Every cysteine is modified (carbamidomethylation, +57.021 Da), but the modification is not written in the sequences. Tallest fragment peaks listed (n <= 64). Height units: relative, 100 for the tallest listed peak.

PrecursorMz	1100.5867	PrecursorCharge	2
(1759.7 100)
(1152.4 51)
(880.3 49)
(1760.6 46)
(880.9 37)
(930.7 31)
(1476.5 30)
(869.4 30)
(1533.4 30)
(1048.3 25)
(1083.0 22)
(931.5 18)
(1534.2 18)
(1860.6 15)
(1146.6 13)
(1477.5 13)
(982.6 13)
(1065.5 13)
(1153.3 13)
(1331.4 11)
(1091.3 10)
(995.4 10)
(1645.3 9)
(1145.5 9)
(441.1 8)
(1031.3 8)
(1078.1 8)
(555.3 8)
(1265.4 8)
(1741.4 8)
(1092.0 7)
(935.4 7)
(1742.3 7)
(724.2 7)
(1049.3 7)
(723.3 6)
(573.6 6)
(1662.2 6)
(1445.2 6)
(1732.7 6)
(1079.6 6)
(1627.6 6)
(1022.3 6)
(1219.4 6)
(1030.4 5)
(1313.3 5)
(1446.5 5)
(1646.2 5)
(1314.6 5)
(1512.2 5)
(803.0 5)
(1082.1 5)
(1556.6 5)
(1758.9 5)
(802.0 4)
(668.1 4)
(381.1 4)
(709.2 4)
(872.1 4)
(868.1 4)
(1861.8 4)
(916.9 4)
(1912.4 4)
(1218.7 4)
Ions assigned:
381.1  y3 +YAK
555.3  y5 +SS
668.1  y6 +L
869.4  y8 +NS
982.6  y9 +I
1152.4  y11 +GL
1265.4  y12 +I
1476.5  y14 +PN
1533.4  y15 +G
1759.7  y17 +PE
880.3  y17++
1860.6  y18 +T
930.7  y18++
995.4  y19++ +E
441.1  b4
724.2  b7 +PEG
935.4  b9 +PN
1048.3  b10 +I
1218.7  b12 +GL
1331.4  b13 +I
1732.7  b17
803.0  b8-H2O
1030.4  b10-H2O
1031.3  b10-NH3
1314.6  b13-NH3
1627.6  b16-H2O
1091.3  prec-H2O++
1049.3  b10 isotope
1153.3  y11 isotope
1477.5  y14 isotope
1534.2  y15 isotope
1760.6  y17 isotope
1861.8  y18 isotope
First choice: PIETPEGPNIGLINSLSSYAK 99%
Theoretical neutral mass: 2199.1423 Da
Matched intensity: 70%
Bond coverage: 13 of 20
Taxon: Trichococcus patagoniensis
Measured neutral mass: 2199.159 Da

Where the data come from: The biological source of the sample is Trichococcus patagoniensis. Sample details: strain: DSM 18806T; material: cells; treatment: growth at 30 °C; extract: French press lysate, in-gel tryptic digest; fraction: gel slice a. The proteins underwent trypsin digestion. MS/MS on LTQ Orbitrap, fragmentation by CID. Low-resolution MS/MS; allow 0.5 m/z on fragment masses.